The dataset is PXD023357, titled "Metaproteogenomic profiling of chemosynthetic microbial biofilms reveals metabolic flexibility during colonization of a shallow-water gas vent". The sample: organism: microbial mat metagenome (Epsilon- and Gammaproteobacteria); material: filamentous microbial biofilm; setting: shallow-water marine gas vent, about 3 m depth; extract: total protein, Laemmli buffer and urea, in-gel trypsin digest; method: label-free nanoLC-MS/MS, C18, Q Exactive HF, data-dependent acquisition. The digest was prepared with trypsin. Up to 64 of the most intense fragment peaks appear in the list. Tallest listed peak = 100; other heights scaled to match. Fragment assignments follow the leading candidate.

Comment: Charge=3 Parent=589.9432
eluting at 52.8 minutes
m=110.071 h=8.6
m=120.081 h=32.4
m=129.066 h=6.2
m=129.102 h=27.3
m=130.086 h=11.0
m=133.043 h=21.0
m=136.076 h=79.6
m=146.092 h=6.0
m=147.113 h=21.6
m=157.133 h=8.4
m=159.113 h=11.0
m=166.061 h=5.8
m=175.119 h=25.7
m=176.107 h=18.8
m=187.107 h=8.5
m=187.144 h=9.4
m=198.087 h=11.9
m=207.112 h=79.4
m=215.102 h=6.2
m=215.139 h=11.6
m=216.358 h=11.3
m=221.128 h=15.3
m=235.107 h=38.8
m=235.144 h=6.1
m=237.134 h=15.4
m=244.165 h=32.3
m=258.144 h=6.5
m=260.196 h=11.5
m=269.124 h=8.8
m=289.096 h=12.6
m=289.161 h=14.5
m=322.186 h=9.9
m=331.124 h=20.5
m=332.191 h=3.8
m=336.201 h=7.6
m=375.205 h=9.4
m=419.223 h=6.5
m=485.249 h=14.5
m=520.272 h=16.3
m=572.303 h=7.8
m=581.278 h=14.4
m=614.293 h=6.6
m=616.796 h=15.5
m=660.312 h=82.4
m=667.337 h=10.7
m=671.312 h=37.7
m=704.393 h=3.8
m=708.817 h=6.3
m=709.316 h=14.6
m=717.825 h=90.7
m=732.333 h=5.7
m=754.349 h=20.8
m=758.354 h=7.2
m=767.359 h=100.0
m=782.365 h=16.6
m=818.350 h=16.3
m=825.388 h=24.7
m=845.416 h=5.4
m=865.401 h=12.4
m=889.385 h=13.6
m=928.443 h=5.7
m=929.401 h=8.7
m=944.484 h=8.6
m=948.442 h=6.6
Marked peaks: 136.076 -> imm. Y | 175.119 -> y1 | 187.107 -> int VD-CO | 207.112 -> a2 | 215.102 -> int VD | 235.107 -> b2 | 289.161 -> y2 | 581.278 -> y9++ | 616.796 -> y10++ | 660.312 -> y11++ | 708.817 -> y12-H2O++ | 709.316 -> y12-NH3++ | 717.825 -> y12++ | 758.354 -> y13-H2O++ | 767.359 -> y13++ | 928.443 -> y7-NH3
Call: AYVDSASEEEIRENR (confidence 0.99)
Monoisotopic mass: 1766.8071 Da
Mass error: +0.4 ppm
Matched intensity: 49%
Neutral mass: 1766.808 Da
Order not fixed by the main ion series: A1-Y2, S7-E13